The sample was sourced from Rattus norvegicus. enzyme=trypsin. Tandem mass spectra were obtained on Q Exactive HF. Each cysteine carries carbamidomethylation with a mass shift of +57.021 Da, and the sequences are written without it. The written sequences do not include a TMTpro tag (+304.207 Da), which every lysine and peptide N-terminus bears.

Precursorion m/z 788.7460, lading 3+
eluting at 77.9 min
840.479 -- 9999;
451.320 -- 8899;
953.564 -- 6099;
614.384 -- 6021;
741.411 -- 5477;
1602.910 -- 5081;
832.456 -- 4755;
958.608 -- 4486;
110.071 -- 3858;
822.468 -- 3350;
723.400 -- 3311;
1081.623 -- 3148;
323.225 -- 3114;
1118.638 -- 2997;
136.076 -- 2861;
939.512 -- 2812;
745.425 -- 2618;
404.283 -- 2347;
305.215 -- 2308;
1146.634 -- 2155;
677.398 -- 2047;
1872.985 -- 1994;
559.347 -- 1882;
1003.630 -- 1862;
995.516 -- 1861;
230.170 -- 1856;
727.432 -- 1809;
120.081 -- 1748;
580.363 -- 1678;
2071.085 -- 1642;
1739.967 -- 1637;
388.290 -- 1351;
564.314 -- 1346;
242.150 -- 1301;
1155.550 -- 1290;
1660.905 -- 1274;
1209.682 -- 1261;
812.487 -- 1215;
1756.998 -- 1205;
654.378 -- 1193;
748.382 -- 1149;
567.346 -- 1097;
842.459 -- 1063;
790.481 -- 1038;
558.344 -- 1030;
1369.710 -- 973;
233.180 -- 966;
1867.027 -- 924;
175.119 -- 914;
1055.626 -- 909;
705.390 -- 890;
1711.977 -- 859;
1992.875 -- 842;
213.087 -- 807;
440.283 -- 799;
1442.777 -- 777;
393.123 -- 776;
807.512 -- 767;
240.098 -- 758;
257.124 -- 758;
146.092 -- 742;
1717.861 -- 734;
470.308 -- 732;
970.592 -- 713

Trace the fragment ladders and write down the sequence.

The precursor m/z of 788.7460 at charge 3+ translates to a neutral mass of 2363.216 Da.

y series, reading in from the C-terminus, initial value water plus a proton (19.018):
y1 451.320: +432.302 = K(+304.21)
y2 614.384: +163.064 = Y
y3 745.425: +131.041 = M
y4 832.456: +87.031 = S
y5 995.516: +163.060 = Y
y6 1155.550: +160.034 = C(+57.02)
Remainder from the last y ion to MH+: 1208.67 = a gap that this step does not resolve

b series read N-terminus first; origin at a proton (1.007):
b1 404.283: +403.276 = V with the terminal +304.21
b2 567.346: +163.063 = Y
b3 654.378: +87.032 = S
b4 741.411: +87.033 = S
b5 840.479: +99.068 = V
b6 953.564: +113.085 = L/I
b7 1081.623: +128.059 = Q
b8 1209.682: +128.059 = Q
b9 1369.710: +160.028 = C(+57.02)

Matched peptide: VYSSVLQQCYSMYK. Calculated mass: 2363.215 Da. The steps do not tell L from I, so the letters chosen there are not shown by the ladders.

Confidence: near certain
Ions assigned:
y1	451.320
y2	614.384
y3	745.425
y4	832.456
y5	995.516
y6	1155.550
b1	404.283
b2	567.346
b3	654.378
b4	741.411
b5	840.479
b6	953.564
b7	1081.623
b8	1209.682
b9	1369.710
b4-H2O	723.400
b5-H2O	822.468
a5	812.487
internal-LQ	242.150
internal-QQ	257.124
imm(Y)	136.076
intact tag	305.215